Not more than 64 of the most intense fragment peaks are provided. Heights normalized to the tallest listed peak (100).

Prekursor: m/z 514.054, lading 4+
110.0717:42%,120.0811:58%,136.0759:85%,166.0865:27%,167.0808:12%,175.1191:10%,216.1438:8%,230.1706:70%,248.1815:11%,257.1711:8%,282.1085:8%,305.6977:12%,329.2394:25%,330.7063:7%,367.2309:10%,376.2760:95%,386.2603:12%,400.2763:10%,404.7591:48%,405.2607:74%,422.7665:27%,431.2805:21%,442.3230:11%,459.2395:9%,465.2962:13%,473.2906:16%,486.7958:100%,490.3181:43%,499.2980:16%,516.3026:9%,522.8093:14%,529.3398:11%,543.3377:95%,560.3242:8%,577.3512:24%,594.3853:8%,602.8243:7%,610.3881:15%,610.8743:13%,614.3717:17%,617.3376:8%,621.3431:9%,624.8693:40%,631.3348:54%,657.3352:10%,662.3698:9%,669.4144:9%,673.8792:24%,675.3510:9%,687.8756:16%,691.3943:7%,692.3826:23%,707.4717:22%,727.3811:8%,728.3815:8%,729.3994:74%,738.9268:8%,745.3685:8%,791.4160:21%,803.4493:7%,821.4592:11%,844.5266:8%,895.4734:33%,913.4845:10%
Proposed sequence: [+229.1629]-VPPAIHQLYLDSNK[+229.1629], probability 0.99
Modifications: a TMT 6/10/11-plex tag on the N-terminus and a TMT 6/10/11-plex tag on K14
Formula: C89[13C]8H155N21[15N]2O25
Explained intensity: 49%
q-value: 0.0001
Protein: Prolargin (Prelp, Q9EQP5)
Stretches of unproven order: P2-A4
Explained peaks: 110.07 -> H immonium; 136.08 -> Y immonium; 230.17 -> whole tag; 329.24 -> b1; 376.28 -> y1; 422.77 -> b6²⁺; 473.29 -> y2-NH3; 486.80 -> b7²⁺; 490.32 -> y2; 543.34 -> b8²⁺; 560.32 -> y3-NH3; 577.35 -> y3; 594.39 -> b4; 624.87 -> b9²⁺; 675.35 -> y4-NH3; 692.38 -> y4; 707.47 -> b5; 738.93 -> b11²⁺; 844.53 -> b6

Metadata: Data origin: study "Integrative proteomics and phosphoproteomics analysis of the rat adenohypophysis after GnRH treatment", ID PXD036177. Sample origin: Rattus norvegicus. Conditions of this sample: material: adenohypophysis; multiplexed conditions: negative control and GnRH (gonadorelin) treated. Proteolysis: trypsin. How were the spectra acquired? On Q Exactive HF, using HCD.